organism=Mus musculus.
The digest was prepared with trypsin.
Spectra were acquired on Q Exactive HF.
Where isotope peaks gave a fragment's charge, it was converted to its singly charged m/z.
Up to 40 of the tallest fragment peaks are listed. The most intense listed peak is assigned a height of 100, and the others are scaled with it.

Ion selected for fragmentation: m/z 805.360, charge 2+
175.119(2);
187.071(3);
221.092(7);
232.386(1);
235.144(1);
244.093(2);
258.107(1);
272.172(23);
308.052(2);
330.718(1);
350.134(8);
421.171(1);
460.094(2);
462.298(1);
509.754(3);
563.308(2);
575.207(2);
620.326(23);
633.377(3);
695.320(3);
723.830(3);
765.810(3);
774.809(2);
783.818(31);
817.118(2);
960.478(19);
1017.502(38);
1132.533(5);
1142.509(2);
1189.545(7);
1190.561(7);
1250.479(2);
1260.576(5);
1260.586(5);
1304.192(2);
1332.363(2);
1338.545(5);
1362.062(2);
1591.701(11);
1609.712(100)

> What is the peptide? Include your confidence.
YGEAGDGPGWGGPHPR
Confidence: 0.99
Other candidates: none in contention

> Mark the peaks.
175.119 = y1 | 272.172 = y2 | 563.308 = y5 | 620.326 = y6 | 960.478 = y9 | 1017.502 = y10 | 1132.533 = y11 | 1189.545 = y12 | 1260.586 = y13 | 695.320 = y14²⁺ | 723.830 = y15²⁺ | 221.092 = b2 | 350.134 = b3 | 421.171 = b4 | 1338.545 = b14 | 575.207 = b6-H2O | 1609.712 = prec | 187.071 = int. GE | 244.093 = int. AGD | 258.107 = int. GEA